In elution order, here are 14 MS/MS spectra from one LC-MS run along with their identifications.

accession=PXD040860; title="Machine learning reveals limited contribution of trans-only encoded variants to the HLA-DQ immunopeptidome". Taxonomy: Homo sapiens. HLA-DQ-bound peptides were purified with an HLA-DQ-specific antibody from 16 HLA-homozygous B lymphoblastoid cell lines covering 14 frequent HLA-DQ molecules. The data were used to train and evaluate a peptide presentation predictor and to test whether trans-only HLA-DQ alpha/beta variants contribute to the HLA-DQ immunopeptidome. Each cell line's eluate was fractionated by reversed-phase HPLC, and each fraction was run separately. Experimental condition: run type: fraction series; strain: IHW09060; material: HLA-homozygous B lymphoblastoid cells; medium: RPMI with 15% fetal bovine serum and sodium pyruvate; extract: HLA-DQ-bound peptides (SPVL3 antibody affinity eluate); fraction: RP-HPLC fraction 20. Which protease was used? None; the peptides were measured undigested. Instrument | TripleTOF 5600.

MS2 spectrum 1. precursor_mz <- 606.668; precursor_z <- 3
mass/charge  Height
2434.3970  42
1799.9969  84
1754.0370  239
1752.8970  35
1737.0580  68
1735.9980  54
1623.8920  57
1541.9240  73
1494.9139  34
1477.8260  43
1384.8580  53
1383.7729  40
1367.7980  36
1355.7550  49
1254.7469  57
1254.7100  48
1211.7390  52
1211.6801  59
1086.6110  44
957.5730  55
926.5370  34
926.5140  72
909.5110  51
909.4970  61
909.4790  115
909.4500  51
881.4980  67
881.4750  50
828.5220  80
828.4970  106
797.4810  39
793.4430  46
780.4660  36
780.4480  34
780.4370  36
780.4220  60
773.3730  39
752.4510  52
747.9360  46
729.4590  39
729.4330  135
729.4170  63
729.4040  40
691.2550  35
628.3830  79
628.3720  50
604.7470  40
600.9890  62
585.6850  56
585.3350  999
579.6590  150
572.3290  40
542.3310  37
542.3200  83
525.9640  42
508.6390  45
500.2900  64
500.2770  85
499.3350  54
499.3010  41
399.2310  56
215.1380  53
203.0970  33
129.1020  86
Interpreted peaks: 215.1380 a(2), 399.2310 b(3), 500.2900 y(4)-CH4SO, 525.9640 y(12)(3+), 585.3350 prec-CH4SO(3+), 600.9890 prec-NH3(3+), 628.3830 y(5)-CH4SO, 729.4330 y(6)-CH4SO, 780.4370 b(6)-NH3, 793.4430 y(6), 797.4810 b(6), 828.4970 y(7)-CH4SO, 909.4790 b(7)-NH3, 909.4970 prec(2+), 926.5140 b(7), 1254.7100 b(10), 1355.7550 y(11)-CH4SO, 1367.7980 b(11)
Rank 1: LERLREEVTKLRM[Oxidation]E (90%)
Elemental formula: C76H136N24O25S | Theoretical neutral mass: 1816.9829 Da | Bonds covered: 7 of 13 | From protein: Low affinity immunoglobulin epsilon Fc receptor (FCER2, P06734) | Protein's organism: Homo sapiens

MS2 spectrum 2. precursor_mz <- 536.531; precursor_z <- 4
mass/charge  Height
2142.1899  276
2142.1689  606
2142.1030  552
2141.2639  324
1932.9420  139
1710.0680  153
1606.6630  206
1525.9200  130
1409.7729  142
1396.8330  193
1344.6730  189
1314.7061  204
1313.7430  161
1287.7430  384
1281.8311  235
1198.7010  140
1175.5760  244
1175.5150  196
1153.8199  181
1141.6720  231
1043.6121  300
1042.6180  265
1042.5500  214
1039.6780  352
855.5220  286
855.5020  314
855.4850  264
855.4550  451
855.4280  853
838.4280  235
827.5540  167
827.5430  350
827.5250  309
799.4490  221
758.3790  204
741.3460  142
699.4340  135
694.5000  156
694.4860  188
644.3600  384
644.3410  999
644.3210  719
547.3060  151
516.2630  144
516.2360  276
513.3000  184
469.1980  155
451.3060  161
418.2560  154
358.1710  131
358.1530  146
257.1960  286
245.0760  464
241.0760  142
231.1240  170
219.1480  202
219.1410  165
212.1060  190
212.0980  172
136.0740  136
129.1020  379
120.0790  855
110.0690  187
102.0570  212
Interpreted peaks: 102.0570 E immonium, 110.0690 H immonium, 120.0790 F immonium, 129.1020 y(1)-H2O, 219.1480 a(2), 418.2560 y(3), 644.3410 y(5), 741.3460 y(6)-NH3, 758.3790 y(6), 799.4490 b(7), 838.4280 y(7)-NH3, 855.4280 y(7), 1175.5760 b(10), 1344.6730 y(11)
Rank 1: FVKHSTVFDNLPNPEDRK (90%)
Elemental formula: C96H147N27O29 | Theoretical neutral mass: 2142.0858 Da | Bonds covered: 6 of 17 | From protein: Serotransferrin (TF, Q29443) | Protein's organism: Bos taurus

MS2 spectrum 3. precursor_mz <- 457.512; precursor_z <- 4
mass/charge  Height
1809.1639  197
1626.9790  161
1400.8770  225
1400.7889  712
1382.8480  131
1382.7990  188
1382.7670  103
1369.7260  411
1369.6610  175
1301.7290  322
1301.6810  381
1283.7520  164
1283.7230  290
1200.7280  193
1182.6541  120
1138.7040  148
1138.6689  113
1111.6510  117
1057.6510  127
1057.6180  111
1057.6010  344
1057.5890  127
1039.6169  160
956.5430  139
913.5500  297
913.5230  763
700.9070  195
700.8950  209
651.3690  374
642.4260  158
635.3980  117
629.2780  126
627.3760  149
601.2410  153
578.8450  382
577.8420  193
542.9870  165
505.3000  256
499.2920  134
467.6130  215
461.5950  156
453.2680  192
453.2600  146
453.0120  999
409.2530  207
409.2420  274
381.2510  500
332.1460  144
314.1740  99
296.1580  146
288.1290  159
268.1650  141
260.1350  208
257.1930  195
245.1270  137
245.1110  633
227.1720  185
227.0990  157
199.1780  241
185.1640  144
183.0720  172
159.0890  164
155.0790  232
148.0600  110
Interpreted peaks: 148.0600 y(1), 159.0890 W immonium, 183.0720 b(2)-H2O, 199.1780 int(LI-CO), 227.0990 y(2)-H2O, 227.1720 int(LI), 245.1110 y(2), 296.1580 b(3)-H2O, 314.1740 b(3), 332.1460 y(3), 409.2420 b(4)-H2O, 453.0120 prec-H2O(4+), 453.2600 prec-NH3(4+), 453.2680 prec-H2O(4+) isotope, 467.6130 y(12)(3+), 499.2920 b(13)(3+), 505.3000 y(13)(3+), 542.9870 y(14)(3+), 627.3760 b(6), 651.3690 y(11)(2+), 700.8950 y(12)(2+), 1182.6541 y(10)-H2O, 1283.7230 y(11)-H2O, 1301.7290 y(11), 1382.7670 y(12)-H2O, 1400.7889 y(12), 1626.9790 y(14)
Rank 1: EALIVTWQKKKAVSPE (99%)
Elemental formula: C84H139N21O24 | Theoretical neutral mass: 1826.0302 Da | Bonds covered: 8 of 15 | From protein: OX-2 membrane glycoprotein (CD200, P41217) | Protein's organism: Homo sapiens

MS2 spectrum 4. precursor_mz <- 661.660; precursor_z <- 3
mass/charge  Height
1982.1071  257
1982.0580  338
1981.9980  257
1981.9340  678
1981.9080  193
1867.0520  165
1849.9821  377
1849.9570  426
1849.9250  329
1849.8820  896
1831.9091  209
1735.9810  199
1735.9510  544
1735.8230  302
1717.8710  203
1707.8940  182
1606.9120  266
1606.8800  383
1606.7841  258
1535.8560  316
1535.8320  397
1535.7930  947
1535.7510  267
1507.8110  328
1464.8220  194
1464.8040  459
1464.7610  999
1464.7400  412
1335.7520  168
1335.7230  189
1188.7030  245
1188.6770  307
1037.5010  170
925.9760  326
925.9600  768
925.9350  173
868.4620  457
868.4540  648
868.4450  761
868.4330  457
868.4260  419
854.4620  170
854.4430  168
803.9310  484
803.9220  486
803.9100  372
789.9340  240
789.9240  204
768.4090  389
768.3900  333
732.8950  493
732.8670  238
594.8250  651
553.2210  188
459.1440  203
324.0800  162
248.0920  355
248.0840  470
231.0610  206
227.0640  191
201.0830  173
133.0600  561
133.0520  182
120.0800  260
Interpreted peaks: 120.0800 F immonium, 133.0600 y(1), 231.0610 y(2)-NH3, 248.0840 y(2), 594.8250 b(10)(2+), 732.8950 b(12)(2+), 768.4090 b(13)(2+), 803.9220 b(14)(2+), 868.4450 b(15)(2+), 925.9600 b(16)(2+), 1188.6770 b(10), 1335.7230 b(11), 1464.7610 b(12), 1507.8110 a(13), 1535.7930 b(13), 1606.8800 b(14), 1707.8940 a(15), 1717.8710 b(15)-H2O, 1735.8230 b(15)
Rank 1: EGRKVRAIYDFEAAEDN (90%)
Elemental formula: C85H131N25O30 | Theoretical neutral mass: 1981.9494 Da | Bonds covered: 7 of 16 | From protein: Signal transducing adapter molecule 1 (STAM, Q92783) | Protein's organism: Homo sapiens

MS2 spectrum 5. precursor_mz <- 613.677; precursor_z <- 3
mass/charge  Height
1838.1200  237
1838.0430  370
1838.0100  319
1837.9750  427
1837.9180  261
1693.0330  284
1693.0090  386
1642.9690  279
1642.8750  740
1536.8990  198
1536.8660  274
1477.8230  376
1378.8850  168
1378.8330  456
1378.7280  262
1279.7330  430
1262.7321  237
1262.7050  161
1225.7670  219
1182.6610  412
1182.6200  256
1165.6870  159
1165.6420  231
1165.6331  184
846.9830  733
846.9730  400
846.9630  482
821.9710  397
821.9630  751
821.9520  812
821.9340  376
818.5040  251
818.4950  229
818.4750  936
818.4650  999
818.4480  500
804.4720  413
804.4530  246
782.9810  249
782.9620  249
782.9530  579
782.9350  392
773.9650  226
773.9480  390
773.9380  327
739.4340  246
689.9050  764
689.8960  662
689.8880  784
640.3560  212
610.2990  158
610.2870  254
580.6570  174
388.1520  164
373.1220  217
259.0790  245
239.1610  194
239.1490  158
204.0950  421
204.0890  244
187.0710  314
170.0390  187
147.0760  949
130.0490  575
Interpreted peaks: 130.0490 y(1)-NH3, 147.0760 y(1), 187.0710 y(2)-NH3, 204.0950 y(2), 580.6570 y(17)(3+), 689.8960 b(13)(2+), 739.4340 b(14)(2+), 773.9380 b(15)-H2O(2+), 782.9350 b(15)(2+), 818.4650 b(16)(2+), 821.9520 y(16)(2+), 846.9730 b(17)(2+), 1378.7280 b(13), 1477.8230 b(14), 1642.8750 y(16)
Rank 1: VPPASRSRSVLLDVSAGQ (90%)
Elemental formula: C78H135N25O26 | Theoretical neutral mass: 1838.0010 Da | Bonds covered: 7 of 17 | From protein: Putative phospholipase B-like 2 (PLBD2, Q8NHP8) | Protein's organism: Homo sapiens

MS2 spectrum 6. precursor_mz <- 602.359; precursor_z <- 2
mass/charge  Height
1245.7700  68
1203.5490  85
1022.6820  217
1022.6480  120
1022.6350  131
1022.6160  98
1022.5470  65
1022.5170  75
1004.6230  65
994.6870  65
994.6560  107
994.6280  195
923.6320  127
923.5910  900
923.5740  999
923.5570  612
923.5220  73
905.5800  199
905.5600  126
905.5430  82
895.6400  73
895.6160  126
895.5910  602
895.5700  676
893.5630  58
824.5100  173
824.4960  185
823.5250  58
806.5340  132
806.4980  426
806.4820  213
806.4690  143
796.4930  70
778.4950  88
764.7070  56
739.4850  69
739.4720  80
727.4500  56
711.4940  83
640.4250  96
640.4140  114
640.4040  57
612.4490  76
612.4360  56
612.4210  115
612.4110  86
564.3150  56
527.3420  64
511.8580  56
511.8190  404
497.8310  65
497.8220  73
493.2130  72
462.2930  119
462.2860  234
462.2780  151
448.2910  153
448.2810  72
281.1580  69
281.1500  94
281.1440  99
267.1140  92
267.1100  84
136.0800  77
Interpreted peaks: 281.1500 y(2), 462.2860 b(8)(2+), 511.8190 b(9)(2+), 527.3420 b(4), 564.3150 y(5), 612.4210 a(5), 640.4140 b(5), 796.4930 a(7), 806.4820 b(7)-H2O, 824.4960 b(7), 895.5700 a(8), 905.5600 b(8)-H2O, 923.5740 b(8), 994.6280 a(9), 1004.6230 b(9)-H2O, 1022.6350 b(9)
Rank 1: KLREIPSVVY (99%)
Elemental formula: C56H94N14O15 | Theoretical neutral mass: 1202.7023 Da | Bonds covered: 5 of 9 | From protein: Leucine-rich repeat protein SHOC-2 (SHOC2, Q9UQ13) | Protein's organism: Homo sapiens

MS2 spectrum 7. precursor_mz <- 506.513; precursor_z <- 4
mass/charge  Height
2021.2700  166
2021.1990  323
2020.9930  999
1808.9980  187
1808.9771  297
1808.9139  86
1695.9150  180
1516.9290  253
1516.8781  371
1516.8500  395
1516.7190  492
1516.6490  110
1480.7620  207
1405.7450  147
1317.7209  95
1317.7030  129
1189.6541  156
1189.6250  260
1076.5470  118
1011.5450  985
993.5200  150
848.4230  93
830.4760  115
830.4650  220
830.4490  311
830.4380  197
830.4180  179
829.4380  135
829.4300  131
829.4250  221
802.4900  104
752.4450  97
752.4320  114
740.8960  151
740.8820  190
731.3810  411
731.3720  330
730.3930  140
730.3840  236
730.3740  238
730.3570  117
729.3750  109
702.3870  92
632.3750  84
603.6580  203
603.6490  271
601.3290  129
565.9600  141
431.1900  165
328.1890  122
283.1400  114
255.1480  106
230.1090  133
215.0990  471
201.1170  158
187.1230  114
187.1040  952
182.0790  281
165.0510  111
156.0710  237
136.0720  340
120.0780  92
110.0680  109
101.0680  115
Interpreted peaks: 101.0680 Q immonium, 156.0710 y(1), 187.1040 a(2), 215.0990 b(2), 255.1480 y(2), 328.1890 b(3), 565.9600 y(14)(3+), 603.6490 y(15)(3+), 740.8820 y(12)(2+), 848.4230 y(14)(2+), 1076.5470 y(9), 1189.6541 y(10), 1317.7030 y(11), 1480.7620 y(12), 1695.9150 y(14), 1808.9139 y(15)
Rank 1: DVLSQYQLNSIQKNHVH (99%)
Elemental formula: C88H139N27O28 | Theoretical neutral mass: 2022.0283 Da | Bonds covered: 8 of 16 | From protein: Protein mono-ADP-ribosyltransferase PARP4 (PARP4, Q9UKK3) | Protein's organism: Homo sapiens

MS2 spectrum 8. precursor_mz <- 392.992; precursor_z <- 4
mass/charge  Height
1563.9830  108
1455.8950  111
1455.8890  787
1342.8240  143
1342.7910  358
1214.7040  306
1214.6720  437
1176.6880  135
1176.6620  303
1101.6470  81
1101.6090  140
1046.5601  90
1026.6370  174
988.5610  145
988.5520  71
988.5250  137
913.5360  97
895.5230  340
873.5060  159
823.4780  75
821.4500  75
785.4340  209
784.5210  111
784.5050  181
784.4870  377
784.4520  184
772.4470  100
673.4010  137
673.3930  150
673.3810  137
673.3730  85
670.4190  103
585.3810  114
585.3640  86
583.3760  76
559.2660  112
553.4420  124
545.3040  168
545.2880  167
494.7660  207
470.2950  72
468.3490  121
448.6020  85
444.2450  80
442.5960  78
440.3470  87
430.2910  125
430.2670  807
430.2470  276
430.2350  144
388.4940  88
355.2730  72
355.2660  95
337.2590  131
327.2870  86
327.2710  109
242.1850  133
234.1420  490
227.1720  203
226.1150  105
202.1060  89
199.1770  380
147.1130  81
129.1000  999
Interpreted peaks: 129.1000 y(1)-H2O, 147.1130 y(1), 199.1770 a(2), 227.1720 b(2), 234.1420 y(2), 242.1850 int(IK), 327.2710 a(3), 337.2590 b(3)-H2O, 355.2660 int(IKL), 355.2730 b(3), 388.4940 prec-H2O(4+), 430.2670 y(4), 444.2450 int(DTVK), 468.3490 b(4), 470.2950 int(KLID), 494.7660 y(9)(2+), 545.2880 y(5), 673.3930 y(6), 772.4470 y(7), 873.5060 y(8), 988.5250 y(9), 1101.6090 y(10), 1214.7040 y(11), 1342.7910 y(12), 1455.8890 y(13)
Rank 1: IIKLIDTVKDPVSK (99%)
Elemental formula: C72H129N17O21 | Theoretical neutral mass: 1567.9549 Da | Bonds covered: 12 of 13 | From protein: Casein kinase II subunit alpha' (CSNK2A2, P19784) | Protein's organism: Homo sapiens

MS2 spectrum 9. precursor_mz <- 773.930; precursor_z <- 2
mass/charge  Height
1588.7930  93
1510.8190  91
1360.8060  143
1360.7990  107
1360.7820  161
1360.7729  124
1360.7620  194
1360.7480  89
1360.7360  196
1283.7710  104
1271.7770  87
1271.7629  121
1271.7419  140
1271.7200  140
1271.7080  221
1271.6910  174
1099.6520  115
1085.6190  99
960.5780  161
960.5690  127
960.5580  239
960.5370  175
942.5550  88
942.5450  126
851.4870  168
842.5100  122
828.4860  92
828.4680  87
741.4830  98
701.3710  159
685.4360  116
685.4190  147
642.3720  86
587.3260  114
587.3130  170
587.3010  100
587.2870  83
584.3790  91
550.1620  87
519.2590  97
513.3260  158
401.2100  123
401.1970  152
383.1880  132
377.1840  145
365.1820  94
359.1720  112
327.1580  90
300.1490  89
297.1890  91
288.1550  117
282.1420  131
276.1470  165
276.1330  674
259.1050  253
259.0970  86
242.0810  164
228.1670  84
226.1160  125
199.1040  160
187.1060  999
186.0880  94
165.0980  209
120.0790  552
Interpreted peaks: 120.0790 F immonium, 187.1060 y(2), 259.1050 b(2)-NH3, 276.1330 b(2), 288.1550 y(3), 359.1720 b(3)-H2O, 377.1840 b(3), 401.1970 int(PTTT), 519.2590 b(5), 587.3010 y(6), 701.3710 b(7)-H2O, 828.4860 y(8), 942.5450 b(9)-H2O, 960.5580 b(9), 1099.6520 y(11), 1271.7200 y(13), 1360.7480 b(13)
Rank 1: FQTAATVKIPTTTPA (99%)
Elemental formula: C70H115N17O22 | Theoretical neutral mass: 1545.8403 Da | Bonds covered: 8 of 14 | From protein: Lysosome-associated membrane glycoprotein 3 (LAMP3, Q9UQV4) | Protein's organism: Homo sapiens

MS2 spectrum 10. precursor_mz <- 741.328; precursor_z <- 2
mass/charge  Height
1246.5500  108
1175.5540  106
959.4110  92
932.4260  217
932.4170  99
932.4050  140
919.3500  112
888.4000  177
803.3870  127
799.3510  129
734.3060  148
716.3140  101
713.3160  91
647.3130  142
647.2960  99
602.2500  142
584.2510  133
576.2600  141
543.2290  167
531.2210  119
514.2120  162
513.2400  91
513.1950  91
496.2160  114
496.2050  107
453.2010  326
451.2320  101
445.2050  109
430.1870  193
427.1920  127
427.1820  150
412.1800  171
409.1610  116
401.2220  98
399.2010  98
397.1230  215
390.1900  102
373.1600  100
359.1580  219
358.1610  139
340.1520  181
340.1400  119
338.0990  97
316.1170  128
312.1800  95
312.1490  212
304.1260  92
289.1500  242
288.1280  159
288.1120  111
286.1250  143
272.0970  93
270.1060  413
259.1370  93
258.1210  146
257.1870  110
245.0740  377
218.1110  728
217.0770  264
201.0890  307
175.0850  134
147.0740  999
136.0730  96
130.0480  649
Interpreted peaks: 136.0730 Y immonium, 147.0740 y(2), 217.0770 a(2), 218.1110 y(3), 245.0740 b(2), 289.1500 y(4), 304.1260 a(3), 359.1580 int(SEAA), 959.4110 b(9)-H2O, 1246.5500 b(12)-H2O
Rank 1: EDSYGNTPLSEAAAG (90%)
Elemental formula: C61H92N16O27 | Theoretical neutral mass: 1480.6318 Da | Bonds covered: 4 of 14 | From protein: IQ motif and ankyrin repeat domain-containing protein 1 (IQANK1, A8MXQ7) | Protein's organism: Homo sapiens

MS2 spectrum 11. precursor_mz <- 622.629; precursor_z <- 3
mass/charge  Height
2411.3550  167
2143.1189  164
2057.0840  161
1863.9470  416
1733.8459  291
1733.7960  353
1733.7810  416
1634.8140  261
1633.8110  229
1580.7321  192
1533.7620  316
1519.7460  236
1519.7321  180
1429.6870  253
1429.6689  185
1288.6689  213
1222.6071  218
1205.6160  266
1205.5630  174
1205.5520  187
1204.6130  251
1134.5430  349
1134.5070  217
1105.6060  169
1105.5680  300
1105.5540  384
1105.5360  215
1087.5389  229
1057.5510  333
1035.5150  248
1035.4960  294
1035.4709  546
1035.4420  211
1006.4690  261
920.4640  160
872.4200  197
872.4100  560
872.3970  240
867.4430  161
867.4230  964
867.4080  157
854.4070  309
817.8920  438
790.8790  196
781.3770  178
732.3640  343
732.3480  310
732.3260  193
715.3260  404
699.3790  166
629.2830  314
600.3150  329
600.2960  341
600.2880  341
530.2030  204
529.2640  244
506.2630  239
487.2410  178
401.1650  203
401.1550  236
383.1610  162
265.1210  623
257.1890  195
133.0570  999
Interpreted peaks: 133.0570 y(1), 383.1610 b(4)-H2O, 401.1650 b(4), 506.2630 int(VKDY), 530.2030 b(5), 629.2830 b(6), 715.3260 y(7)-NH3, 732.3480 y(7), 790.8790 y(14)(2+), 817.8920 b(15)(2+), 854.4070 b(8)-H2O, 867.4080 b(16)(2+), 872.3970 b(8), 1035.4709 b(9), 1134.5430 b(10), 1205.5630 b(11), 1519.7321 b(14), 1580.7321 y(14), 1634.8140 b(15), 1733.8459 b(16)
Rank 1: GDLDEVKDYVAKGEDVN (99%)
Elemental formula: C79H124N20O32 | Theoretical neutral mass: 1864.8691 Da | Bonds covered: 11 of 16 | From protein: Myotrophin (MTPN, P58546) | Protein's organism: Homo sapiens

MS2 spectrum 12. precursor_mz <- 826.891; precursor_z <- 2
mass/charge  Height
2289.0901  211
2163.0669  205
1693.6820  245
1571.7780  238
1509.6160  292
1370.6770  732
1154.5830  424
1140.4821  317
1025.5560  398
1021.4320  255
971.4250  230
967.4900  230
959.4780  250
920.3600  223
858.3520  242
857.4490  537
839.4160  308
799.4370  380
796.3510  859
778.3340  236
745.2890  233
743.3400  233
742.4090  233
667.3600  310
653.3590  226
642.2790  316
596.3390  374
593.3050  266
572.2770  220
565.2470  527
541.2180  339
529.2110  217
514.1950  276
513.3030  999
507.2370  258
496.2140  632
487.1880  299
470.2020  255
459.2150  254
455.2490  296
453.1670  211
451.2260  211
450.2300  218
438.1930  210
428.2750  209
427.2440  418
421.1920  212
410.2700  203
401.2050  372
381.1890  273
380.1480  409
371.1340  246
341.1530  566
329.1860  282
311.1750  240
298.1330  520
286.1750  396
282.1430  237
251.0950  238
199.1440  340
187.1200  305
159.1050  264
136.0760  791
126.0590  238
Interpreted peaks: 136.0760 Y immonium, 286.1750 b(3), 311.1750 int(NLT-H2O), 329.1860 int(NLT), 341.1530 int(AGDP), 380.1480 y(3)-H2O, 513.3030 b(5), 596.3390 b(6)-H2O, 667.3600 b(7)-H2O, 742.4090 b(8), 778.3340 y(7)-H2O, 796.3510 y(7), 839.4160 b(9)-H2O, 857.4490 b(9), 1021.4320 y(10)-H2O, 1025.5560 b(11), 1140.4821 y(11), 1154.5830 b(12), 1370.6770 b(14)
Rank 1: SVVNLTAGDPAETDYT (90%)
Elemental formula: C70H109N17O29 | Theoretical neutral mass: 1651.7577 Da | Bonds covered: 7 of 15 | From protein: Talin-1 (TLN1, Q9Y490) | Protein's organism: Homo sapiens

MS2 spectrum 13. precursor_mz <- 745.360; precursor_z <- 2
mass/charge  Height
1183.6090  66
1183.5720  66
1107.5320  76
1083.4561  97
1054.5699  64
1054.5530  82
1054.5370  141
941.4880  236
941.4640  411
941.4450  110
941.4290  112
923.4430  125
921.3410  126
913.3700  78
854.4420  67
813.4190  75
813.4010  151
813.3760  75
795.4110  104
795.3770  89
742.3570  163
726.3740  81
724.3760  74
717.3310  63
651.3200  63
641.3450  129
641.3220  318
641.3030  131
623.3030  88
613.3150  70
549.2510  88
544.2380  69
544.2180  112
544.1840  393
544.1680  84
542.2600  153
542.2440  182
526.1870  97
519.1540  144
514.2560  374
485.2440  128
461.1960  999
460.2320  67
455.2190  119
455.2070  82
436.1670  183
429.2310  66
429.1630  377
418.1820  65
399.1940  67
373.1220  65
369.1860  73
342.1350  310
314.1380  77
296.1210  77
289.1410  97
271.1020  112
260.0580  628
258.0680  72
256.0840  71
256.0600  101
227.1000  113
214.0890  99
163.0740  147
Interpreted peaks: 163.0740 y(2), 296.1210 b(3)-H2O, 314.1380 b(3), 342.1350 int(PED), 429.1630 b(4), 429.2310 int(DIVT), 436.1670 y(5), 455.2190 int(PEDI), 514.2560 a(5), 542.2440 b(5), 549.2510 y(6), 613.3150 a(6), 623.3030 b(6)-H2O, 641.3220 b(6), 724.3760 b(7)-H2O, 742.3570 b(7), 795.3770 b(8)-H2O, 813.4010 b(8), 923.4430 b(9)-H2O, 941.4640 b(9), 1054.5370 b(10), 1183.5720 b(11)
Rank 1: SPEDIVTAQIEGSSG (99%)
Elemental formula: C61H100N16O27 | Theoretical neutral mass: 1488.6944 Da | Bonds covered: 10 of 14 | From protein: Piezo-type mechanosensitive ion channel component 1 (PIEZO1, Q92508) | Protein's organism: Homo sapiens

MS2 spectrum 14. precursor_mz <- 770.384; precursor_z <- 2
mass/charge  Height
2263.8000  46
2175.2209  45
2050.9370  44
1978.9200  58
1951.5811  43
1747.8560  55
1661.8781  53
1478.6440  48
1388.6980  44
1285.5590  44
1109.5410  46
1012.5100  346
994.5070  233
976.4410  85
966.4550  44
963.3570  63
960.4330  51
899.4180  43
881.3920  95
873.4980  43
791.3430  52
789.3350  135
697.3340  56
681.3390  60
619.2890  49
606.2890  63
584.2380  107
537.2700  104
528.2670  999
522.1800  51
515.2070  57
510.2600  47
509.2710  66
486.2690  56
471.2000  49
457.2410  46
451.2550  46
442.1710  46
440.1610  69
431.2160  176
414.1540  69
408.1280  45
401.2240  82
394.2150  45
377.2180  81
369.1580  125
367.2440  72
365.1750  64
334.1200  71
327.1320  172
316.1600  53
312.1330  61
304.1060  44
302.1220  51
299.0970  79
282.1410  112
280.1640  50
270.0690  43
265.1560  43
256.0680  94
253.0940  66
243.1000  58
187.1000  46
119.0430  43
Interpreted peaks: 280.1640 b(3)-H2O, 282.1410 int(PPS), 316.1600 y(3)-H2O, 327.1320 int(PND), 377.2180 b(4)-H2O, 431.2160 y(4), 509.2710 b(5), 510.2600 y(5)-H2O, 515.2070 int(PNDST), 528.2670 y(5), 537.2700 int(PLPND), 606.2890 b(6)-H2O, 881.3920 b(9)-H2O, 899.4180 b(9), 994.5070 b(10)-H2O, 1012.5100 b(10), 1109.5410 b(11), 1388.6980 b(14)-H2O
Rank 1: SPLPNDSTSLPPSLD (90%)
Elemental formula: C66H106N16O26 | Theoretical neutral mass: 1538.7464 Da | Bonds covered: 4 of 14 | From protein: Protein EVI2B (EVI2B, P34910) | Protein's organism: Homo sapiens